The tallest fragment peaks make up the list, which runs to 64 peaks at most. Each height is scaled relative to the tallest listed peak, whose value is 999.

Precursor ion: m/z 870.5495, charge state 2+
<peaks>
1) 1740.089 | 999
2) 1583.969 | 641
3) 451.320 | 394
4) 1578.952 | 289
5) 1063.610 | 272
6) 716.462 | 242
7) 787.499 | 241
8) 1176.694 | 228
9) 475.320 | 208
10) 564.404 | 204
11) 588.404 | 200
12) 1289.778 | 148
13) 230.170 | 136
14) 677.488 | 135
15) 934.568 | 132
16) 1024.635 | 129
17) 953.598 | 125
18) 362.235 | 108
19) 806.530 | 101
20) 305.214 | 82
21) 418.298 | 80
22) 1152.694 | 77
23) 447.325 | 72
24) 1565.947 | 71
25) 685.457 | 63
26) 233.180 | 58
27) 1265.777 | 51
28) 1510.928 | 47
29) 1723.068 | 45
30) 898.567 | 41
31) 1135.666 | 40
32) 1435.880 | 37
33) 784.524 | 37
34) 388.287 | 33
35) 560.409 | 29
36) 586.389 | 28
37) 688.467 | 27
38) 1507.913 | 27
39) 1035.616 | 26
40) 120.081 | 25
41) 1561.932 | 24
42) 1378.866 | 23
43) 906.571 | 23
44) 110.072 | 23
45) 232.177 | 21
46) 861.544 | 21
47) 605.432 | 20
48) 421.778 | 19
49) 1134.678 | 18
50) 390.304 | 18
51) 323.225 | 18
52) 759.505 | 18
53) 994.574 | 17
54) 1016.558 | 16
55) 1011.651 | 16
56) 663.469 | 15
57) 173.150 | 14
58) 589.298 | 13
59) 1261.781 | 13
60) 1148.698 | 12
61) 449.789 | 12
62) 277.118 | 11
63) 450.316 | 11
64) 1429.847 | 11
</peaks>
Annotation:
451.320 → y1
564.404 → y2
677.488 → y3
806.530 → y4
953.598 → y5
1024.635 → y6
1152.694 → y7
1265.777 → y8
1378.866 → y9
362.235 → b1
475.320 → b2
588.404 → b3
716.462 → b4
787.499 → b5
934.568 → b6
1063.610 → b7
1176.694 → b8
1289.778 → b9
1134.678 → y7-H2O
1135.666 → y7-NH3
447.325 → a2
560.409 → a3
688.467 → a4
759.505 → a5
906.571 → a6
1035.616 → a7
1148.698 → a8
1261.781 → a9
861.544 → precursor-H2O²⁺
1740.089 → precursor
277.118 → internal FE
120.081 → Imm-F
305.214 → intact tag
Putative IDs: {"(tmtpro)-GLLQAFELLK(tmtpro)": "99%"}
Molecular formula: C70[13C]14H140N14[15N]4O20
Cleavages seen: 9 of 9
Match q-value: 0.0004
Protein's organism: Python bivittatus
Precursor neutral mass: 1739.084 Da

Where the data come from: Organism of origin: Python bivittatus. Sample details: material: heart ventricle tissue; mixed: pooled feeding timepoints (TMT multiplex). Proteolysis: trypsin. Acquisition instrument: Q Exactive HF-X. Peaks come from MaxQuant's processed lists, in which most multiply charged fragments are given as 1+.